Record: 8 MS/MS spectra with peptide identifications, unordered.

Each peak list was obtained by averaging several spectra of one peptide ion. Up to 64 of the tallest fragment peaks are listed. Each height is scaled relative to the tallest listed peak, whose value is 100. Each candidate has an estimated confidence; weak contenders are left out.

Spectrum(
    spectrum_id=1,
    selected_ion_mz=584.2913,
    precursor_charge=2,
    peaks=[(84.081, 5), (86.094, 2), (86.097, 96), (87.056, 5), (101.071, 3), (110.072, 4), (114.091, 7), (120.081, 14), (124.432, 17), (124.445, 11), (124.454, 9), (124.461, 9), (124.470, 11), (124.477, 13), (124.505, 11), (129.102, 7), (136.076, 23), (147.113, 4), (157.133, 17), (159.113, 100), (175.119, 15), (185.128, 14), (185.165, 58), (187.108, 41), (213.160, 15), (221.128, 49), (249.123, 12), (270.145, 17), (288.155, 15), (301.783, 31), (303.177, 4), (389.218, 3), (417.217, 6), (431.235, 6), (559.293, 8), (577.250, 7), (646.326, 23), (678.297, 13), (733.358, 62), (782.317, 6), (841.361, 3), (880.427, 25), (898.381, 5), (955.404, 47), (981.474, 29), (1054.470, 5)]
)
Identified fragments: y1+ +R = 175.119; y2+ +Q = 303.177; y3+ +Q = 431.235; y4+ +Q = 559.293; y5+ +S = 646.326; y6+ +S = 733.358; y7+ +F = 880.427; y8+ +T = 981.474; b2+ +SV = 187.108; b3+ +T = 288.155; b3-H2O+ = 270.145; b4-H2O+ = 417.217; a2+ = 159.113; internal-TF-CO = 221.128; internal-TF = 249.123; immonium Q = 101.071; immonium F = 120.081
Putative IDs:
#1 SVTFSSQQQR (0.99)
Molecular formula: C48H78N16O18
Residues the ladder does not order: S1-V2

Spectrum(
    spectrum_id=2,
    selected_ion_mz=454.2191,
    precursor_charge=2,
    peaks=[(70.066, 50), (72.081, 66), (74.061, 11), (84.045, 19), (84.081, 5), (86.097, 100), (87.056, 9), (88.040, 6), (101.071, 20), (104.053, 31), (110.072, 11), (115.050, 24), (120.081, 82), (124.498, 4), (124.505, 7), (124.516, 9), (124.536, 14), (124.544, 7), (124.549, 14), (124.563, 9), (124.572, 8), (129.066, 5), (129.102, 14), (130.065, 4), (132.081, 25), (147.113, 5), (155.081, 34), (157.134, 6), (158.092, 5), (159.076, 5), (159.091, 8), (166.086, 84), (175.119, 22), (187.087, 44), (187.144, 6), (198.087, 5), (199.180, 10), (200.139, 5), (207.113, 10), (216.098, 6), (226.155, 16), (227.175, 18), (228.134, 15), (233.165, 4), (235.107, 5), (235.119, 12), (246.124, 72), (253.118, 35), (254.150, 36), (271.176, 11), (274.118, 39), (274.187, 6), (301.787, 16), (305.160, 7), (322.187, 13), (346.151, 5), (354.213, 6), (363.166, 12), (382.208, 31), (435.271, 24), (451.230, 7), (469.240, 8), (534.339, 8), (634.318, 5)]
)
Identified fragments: y1+ +F = 166.086; y2+ +S = 253.118; y6+ = 634.318; b2+ +SW = 274.118; y2-H2O+ = 235.107; y3-H2O+ = 363.166; a2+ = 246.124; internal-PGV = 254.150; internal-PGVQ = 382.208; internal-PGVQS = 469.240; immonium P = 70.066; immonium V = 72.081; immonium Q-NH3 = 84.045; immonium Q = 101.071; immonium F = 120.081; immonium W = 159.091
Putative IDs:
#1 SWPGVQSF (0.90)
Molecular formula: C43H58N10O12
Residues the ladder does not order: S1-W2, P3-Q6

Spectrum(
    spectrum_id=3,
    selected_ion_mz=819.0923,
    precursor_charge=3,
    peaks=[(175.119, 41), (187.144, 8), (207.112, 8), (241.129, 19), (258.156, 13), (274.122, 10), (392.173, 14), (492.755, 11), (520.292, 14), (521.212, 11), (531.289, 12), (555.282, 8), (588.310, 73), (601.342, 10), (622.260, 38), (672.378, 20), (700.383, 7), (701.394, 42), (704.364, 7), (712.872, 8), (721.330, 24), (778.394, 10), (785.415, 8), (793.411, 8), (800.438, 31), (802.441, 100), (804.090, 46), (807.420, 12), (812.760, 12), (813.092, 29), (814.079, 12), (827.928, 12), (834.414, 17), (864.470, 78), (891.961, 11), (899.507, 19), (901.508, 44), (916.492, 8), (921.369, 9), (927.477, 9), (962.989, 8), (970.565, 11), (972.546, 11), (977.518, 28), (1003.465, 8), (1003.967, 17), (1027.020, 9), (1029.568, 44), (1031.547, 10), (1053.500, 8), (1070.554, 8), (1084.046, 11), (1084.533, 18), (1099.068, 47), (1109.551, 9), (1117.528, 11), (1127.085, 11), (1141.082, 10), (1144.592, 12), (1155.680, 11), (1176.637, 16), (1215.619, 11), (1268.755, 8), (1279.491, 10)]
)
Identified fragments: y1+ +R = 175.119; y4+ +QN[Deamidated]L = 531.289; y21+++ = 785.415; b2+ +TR = 258.156; b8++ = 492.755; b13++ = 712.872; b14++ +M = 778.394; b15++ +V = 827.928; b16++ +Q = 891.961; b17++ +A = 927.477; b18++ +A = 962.989; b19++ +Q = 1027.020; b20++ +N[Deamidated] = 1084.533; b21++ +L = 1141.082; b2-NH3+ = 241.129; b10-NH3+ = 1109.551; b10-NH3++ = 555.282; b13-NH3++ = 704.364; precursor-H2O+++ = 813.092
Putative IDs:
#1 TRGWPETRAALANMVQAAQN[Deamidated]LR (0.90)
#2 TRGWPETRAALAN[Deamidated]MVQAAQNLR (0.10)
The site of the modification is ambiguous.
Molecular formula: C104H171N35O32S
Residues the ladder does not order: G3-R8, A9-N13

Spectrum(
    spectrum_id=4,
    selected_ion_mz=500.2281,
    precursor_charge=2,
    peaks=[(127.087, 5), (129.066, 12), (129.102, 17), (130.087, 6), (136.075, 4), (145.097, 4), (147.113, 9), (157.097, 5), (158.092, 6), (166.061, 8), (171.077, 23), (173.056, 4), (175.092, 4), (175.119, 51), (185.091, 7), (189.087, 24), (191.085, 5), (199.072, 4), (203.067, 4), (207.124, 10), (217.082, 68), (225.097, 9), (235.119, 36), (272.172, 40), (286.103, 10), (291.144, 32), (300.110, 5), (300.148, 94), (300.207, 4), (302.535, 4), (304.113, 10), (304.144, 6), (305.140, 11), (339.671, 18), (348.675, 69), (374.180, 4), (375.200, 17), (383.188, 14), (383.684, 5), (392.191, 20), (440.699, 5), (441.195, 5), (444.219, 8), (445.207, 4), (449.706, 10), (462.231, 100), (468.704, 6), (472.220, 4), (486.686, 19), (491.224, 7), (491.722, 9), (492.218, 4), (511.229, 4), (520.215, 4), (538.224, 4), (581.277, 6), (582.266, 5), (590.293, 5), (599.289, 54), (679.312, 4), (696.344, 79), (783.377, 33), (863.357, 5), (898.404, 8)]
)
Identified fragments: y1+ +R = 175.119; y3+ +AE = 375.200; y4+ +S = 462.231; y5+ +H = 599.289; y5++ = 300.148; y6+ +P = 696.344; y6++ = 348.675; y7+ +S = 783.377; y7++ = 392.191; y8+ +D = 898.404; y8++ = 449.706; b2+ +TD = 217.082; b3+ +S = 304.113; b5+ +PH = 538.224; y1-NH3+ = 158.092; y4-H2O+ = 444.219; y4-NH3+ = 445.207; y5-H2O+ = 581.277; y5-NH3+ = 582.266; y5-H2O++ = 291.144; y6-NH3+ = 679.312; y6-H2O++ = 339.671; y7-H2O++ = 383.188; y8-H2O++ = 440.699; y8-NH3++ = 441.195; b2-H2O+ = 199.072; b3-H2O+ = 286.103; b5-H2O+ = 520.215; a2+ = 189.087; precursor-H2O++ = 491.224; internal-SP-CO = 157.097; internal-SP = 185.091; internal-DS = 203.067; internal-PH-CO = 207.124; internal-HS = 225.097; internal-PH = 235.119; y7-H2O++ isotope = 383.684; precursor-H2O++ isotope = 491.722; precursor-H2O++ 2nd isotope = 492.218
Putative IDs:
#1 TDSPHSAER (0.99)
Molecular formula: C39H62N14O17
Residues the ladder does not order: A7-E8

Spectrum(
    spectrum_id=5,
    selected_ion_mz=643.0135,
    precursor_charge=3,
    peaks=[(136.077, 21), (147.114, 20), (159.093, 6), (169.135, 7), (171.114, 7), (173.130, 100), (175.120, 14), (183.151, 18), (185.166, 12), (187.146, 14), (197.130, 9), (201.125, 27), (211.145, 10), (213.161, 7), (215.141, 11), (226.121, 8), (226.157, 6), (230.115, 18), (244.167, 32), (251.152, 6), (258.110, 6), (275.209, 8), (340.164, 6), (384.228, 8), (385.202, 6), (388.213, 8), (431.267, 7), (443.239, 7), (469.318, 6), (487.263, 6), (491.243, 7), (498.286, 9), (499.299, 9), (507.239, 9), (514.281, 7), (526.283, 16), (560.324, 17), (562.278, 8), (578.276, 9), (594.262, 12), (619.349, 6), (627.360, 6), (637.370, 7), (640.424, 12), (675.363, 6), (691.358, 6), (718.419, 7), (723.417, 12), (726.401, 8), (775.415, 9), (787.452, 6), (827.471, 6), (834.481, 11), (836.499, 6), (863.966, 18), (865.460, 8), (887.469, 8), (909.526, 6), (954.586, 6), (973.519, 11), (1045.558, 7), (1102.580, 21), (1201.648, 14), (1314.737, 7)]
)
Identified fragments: y1+ +K = 147.114; y2+ +K = 275.209; y8+ = 1045.558; y9+ +G = 1102.580; y10+ +V = 1201.648; y11+ +L = 1314.737; y15++ = 863.966; b2+ +TV = 201.125; b7+ = 726.401; y8-H2O++ = 514.281; a2+ = 173.130; a3+ = 244.167; immonium W = 159.093
Putative IDs:
#1 TVAGFHLVGPWEQMVKK (0.90)
Molecular formula: C90H139N23O22S
Residues the ladder does not order: T1-V2, A3-H6, P10-V15

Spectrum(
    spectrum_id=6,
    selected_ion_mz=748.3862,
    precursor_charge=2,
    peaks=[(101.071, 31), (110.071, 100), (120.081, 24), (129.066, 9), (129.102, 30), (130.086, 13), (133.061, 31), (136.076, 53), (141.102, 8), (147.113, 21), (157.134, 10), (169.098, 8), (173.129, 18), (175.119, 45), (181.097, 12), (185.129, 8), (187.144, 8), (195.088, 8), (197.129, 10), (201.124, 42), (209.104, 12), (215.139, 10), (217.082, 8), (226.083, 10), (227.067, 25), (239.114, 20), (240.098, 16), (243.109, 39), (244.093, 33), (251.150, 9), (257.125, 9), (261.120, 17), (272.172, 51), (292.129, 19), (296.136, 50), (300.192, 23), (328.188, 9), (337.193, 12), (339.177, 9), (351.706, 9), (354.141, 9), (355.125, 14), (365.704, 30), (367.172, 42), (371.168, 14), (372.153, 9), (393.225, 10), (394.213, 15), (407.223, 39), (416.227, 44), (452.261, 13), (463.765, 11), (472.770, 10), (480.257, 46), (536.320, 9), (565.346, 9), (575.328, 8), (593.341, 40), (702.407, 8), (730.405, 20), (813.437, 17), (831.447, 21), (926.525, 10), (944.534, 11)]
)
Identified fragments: y1+ +N = 133.061; y2+ +Q = 261.120; b3+ +TGH = 296.136; b4+ +A = 367.172; b5+ +L = 480.257; b6+ +L = 593.341; b7+ +H = 730.405; b7++ = 365.704; b8+ +T = 831.447; b8++ = 416.227; b9+ +L = 944.534; b9++ = 472.770; y2-H2O+ = 243.109; y2-NH3+ = 244.093; y3-H2O+ = 371.168; y3-NH3+ = 372.153; b6-H2O+ = 575.328; b8-H2O+ = 813.437; b8-H2O++ = 407.223; b9-H2O+ = 926.525; b9-H2O++ = 463.765; a4+ = 339.177; a5+ = 452.261; a6+ = 565.346; a7+ = 702.407; internal-AL-CO = 157.134; internal-AL = 185.129; internal-TL-CO = 187.144; internal-GH = 195.088; internal-TL-H2O = 197.129; internal-HA = 209.104; internal-TL = 215.139; internal-HT = 239.114; internal-LH = 251.150; internal-QQ = 257.125; internal-YQ = 292.129; immonium Q = 101.071; immonium H = 110.071; immonium Y = 136.076
Putative IDs:
#1 TGHALLHTLYQQN (0.99)
Molecular formula: C66H102N20O20
Residues the ladder does not order: T1-H3, Y10-Q11

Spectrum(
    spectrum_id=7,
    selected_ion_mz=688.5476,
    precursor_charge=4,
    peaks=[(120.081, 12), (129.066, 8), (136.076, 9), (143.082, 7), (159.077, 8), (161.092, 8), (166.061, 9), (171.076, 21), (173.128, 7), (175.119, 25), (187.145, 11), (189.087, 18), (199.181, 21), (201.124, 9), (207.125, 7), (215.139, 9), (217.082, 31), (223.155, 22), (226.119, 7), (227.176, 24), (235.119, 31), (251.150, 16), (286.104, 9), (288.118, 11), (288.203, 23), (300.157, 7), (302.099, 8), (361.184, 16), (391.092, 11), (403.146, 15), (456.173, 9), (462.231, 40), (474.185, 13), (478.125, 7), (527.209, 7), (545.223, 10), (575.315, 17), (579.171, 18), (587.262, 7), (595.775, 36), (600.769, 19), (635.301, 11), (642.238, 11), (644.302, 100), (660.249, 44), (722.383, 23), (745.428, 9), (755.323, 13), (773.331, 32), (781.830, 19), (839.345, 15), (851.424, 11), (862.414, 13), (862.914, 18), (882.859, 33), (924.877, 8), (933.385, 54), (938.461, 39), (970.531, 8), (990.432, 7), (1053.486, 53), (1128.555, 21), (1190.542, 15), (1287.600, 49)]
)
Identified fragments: y1+ +R = 175.119; y3+ +GE = 361.184; y4+ +T = 462.231; y5+ +I = 575.315; y6+ +F = 722.383; y7+ +E = 851.424; y8+ +S = 938.461; y9+ +D = 1053.486; y10+ +H = 1190.542; y10++ = 595.775; y11+ +P = 1287.600; y11++ = 644.302; y13++ +C[Carbamidomethyl]D = 781.830; y14++ +D = 839.345; y15++ +S = 882.859; y16++ +T = 933.385; b2+ +TD = 217.082; b3+ +A = 288.118; b4+ +D = 403.146; b5+ +A = 474.185; b6+ +A = 545.223; b7+ +D = 660.249; b8+ +L = 773.331; y10-NH3++ = 587.262; y11-H2O++ = 635.301; y16-NH3++ = 924.877; b5-H2O+ = 456.173; b6-H2O+ = 527.209; b7-H2O+ = 642.238; b8-H2O+ = 755.323; a2+ = 189.087; internal-AA = 143.082; internal-TG = 159.077; internal-IT-CO = 187.145; internal-LI-CO = 199.181; internal-PH-CO = 207.125; internal-IT = 215.139; internal-LI = 227.176; internal-PH = 235.119; internal-ADL = 300.157; internal-DAD = 302.099; internal-DC[Carbamidomethyl]D = 391.092; internal-SDC[Carbamidomethyl]D = 478.125; immonium F = 120.081
Putative IDs:
#1 TDADAADLITSDC[Carbamidomethyl]DPHDSEFITGER (0.99)
Molecular formula: C112H171N31O48S
Residues the ladder does not order: T1-D2, C13-D14, G23-E24

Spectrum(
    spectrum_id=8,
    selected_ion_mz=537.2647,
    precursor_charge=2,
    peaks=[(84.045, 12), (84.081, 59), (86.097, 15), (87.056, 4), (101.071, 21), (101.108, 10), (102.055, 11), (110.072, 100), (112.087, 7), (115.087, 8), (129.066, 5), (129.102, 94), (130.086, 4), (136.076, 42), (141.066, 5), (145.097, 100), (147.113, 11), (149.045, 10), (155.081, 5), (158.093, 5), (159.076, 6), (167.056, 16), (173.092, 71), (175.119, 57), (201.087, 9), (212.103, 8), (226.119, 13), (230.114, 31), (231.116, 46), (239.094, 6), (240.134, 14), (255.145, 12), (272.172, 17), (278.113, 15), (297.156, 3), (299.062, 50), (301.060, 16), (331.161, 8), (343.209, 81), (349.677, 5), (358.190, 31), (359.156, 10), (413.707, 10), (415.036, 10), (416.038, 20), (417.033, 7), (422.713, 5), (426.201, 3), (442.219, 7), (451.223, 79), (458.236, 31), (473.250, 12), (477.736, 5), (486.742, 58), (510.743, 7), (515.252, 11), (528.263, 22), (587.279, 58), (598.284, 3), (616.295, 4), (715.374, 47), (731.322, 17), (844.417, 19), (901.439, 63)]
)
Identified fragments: y1+ +R = 175.119; y2+ +P = 272.172; y3+ +A = 343.209; y4+ +D = 458.236; y5+ +E = 587.279; y6+ +K = 715.374; y6++ = 358.190; y7+ +E = 844.417; y7++ = 422.713; y8+ +G = 901.439; y8++ = 451.223; y9++ +A = 486.742; b2+ +TA = 173.092; b3+ +G = 230.114; b4+ +E = 359.156; b6+ +KE = 616.295; b7+ +D = 731.322; y1-NH3+ = 158.093; y2-NH3+ = 255.145; y6-NH3++ = 349.677; y7-H2O++ = 413.707; y8-H2O++ = 442.219; y9-H2O++ = 477.736; b2-H2O+ = 155.081; b3-H2O+ = 212.103; b6-H2O+ = 598.284; a2+ = 145.097; a4+ = 331.161; precursor-H2O++ = 528.263; internal-AG-CO = 101.071; internal-AG = 129.066; immonium E-H2O = 84.045; immonium K-NH3 = 84.081; immonium K = 101.108; immonium E = 102.055; immonium R-NH3 = 112.087
Putative IDs:
#1 TAGEKEDAPR (0.99)
Molecular formula: C43H72N14O18
Residues the ladder does not order: none

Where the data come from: Taxonomy: Escherichia coli. Dissociation method: HCD.